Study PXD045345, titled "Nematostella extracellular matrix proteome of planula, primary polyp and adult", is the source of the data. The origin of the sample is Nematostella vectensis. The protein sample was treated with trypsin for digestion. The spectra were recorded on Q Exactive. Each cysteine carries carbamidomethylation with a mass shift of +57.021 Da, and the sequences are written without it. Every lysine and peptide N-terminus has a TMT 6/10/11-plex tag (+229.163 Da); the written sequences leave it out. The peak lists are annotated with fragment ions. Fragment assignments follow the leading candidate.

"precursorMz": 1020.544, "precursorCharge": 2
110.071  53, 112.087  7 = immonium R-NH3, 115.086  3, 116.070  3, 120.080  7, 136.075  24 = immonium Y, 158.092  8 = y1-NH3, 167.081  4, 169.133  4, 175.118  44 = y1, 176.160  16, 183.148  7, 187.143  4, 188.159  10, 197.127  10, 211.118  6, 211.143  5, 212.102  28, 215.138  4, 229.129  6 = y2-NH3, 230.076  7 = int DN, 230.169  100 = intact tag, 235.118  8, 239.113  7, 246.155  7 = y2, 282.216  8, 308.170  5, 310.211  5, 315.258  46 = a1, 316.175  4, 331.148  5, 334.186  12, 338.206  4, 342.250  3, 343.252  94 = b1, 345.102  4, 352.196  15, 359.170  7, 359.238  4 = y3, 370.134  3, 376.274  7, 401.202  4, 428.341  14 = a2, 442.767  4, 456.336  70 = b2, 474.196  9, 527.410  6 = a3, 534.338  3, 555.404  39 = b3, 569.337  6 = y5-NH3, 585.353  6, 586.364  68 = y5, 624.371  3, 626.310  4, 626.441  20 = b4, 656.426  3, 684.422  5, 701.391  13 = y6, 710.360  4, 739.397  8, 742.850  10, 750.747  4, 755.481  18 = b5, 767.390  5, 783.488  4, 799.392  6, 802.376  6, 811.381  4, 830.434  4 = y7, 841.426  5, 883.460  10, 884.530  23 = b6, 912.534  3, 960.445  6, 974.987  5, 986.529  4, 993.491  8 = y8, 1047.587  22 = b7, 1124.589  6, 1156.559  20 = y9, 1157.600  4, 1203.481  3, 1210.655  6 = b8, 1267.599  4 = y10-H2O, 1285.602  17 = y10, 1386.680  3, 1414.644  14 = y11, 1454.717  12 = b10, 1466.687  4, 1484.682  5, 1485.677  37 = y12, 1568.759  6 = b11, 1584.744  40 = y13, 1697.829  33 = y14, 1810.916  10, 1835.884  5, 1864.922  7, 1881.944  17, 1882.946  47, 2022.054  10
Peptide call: LIVAEEYYEDNLLAR
Assignment confidence: confident
Mods: only the fixed ones | Molecular formula: C90[13C]4H147N20[15N]O29 | Calculated mass: 2039.0778 Da | Explained intensity: 63% | Bond coverage: 14 of 14 | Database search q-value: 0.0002 | From protein: TBC domain-containing protein kinase-like protein (NEMVEDRAFT_v1g186153, A7S642) | Taxon: Nematostella vectensis | Neutral mass: 2039.073 Da | Stretches of unproven order: none